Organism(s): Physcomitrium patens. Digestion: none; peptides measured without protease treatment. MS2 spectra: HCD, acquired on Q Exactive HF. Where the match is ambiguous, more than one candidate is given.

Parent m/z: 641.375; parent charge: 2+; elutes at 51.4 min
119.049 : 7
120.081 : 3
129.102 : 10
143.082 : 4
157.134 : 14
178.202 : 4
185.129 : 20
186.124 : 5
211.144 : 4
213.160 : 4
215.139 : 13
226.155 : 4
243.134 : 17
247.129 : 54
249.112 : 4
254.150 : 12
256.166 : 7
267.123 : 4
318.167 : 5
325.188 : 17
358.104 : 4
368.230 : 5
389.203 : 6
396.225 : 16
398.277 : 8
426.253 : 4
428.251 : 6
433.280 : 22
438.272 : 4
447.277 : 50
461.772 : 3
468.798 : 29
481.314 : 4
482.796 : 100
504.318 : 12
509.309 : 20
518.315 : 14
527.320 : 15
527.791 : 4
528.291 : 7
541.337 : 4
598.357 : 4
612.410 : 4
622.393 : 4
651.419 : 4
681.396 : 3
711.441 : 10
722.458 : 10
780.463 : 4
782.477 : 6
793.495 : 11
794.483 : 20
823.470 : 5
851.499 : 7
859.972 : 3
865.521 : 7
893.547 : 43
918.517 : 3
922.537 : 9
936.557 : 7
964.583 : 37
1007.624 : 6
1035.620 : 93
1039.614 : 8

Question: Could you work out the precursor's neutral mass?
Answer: 1280.735 Da, calculated as (m/z − 1.00728) × 2.

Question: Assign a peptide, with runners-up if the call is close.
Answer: LEGKVLPGVAALD
Est. probability: 0.99
Alternatives: none in contention

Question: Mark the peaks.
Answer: 143.082 -> internal-AA; 157.134 -> internal-AL-CO; 185.129 -> internal-AL; 186.124 -> internal-GK; 211.144 -> internal-LP; 213.160 -> internal-VL; 215.139 -> a_2; 243.134 -> b_2; 247.129 -> y_2; 254.150 -> internal-PGV; 256.166 -> internal-AAL; 318.167 -> y_3; 325.188 -> internal-PGVA; 389.203 -> y_4; 396.225 -> internal-PGVAA; 398.277 -> internal-GKVL; 428.251 -> b_4; 438.272 -> b_9-H2O(2+); 447.277 -> b_9(2+); 482.796 -> b_10(2+); 509.309 -> b_5-H2O; 518.315 -> b_11(2+); 527.320 -> b_5; 622.393 -> b_6-H2O; 794.483 -> b_8; 893.547 -> b_9; 964.583 -> b_10; 1007.624 -> a_11; 1035.620 -> b_11; 1039.614 -> y_11

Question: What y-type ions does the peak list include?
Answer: y2, y3, y4 and y11.

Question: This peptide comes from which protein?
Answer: Phosphoglycerate kinase (LOC112290663, A0A7I4AIP7), residues 579 to 591; the same sequence is also encoded elsewhere (other genes: 3).

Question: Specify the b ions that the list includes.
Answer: b2, b4, b5, b8, b9, b10 and b11.

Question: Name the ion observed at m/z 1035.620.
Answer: The ion b_11 accounts for m/z 1035.620: the first 11 residues (LEGKVLPGVAA), charge 1+.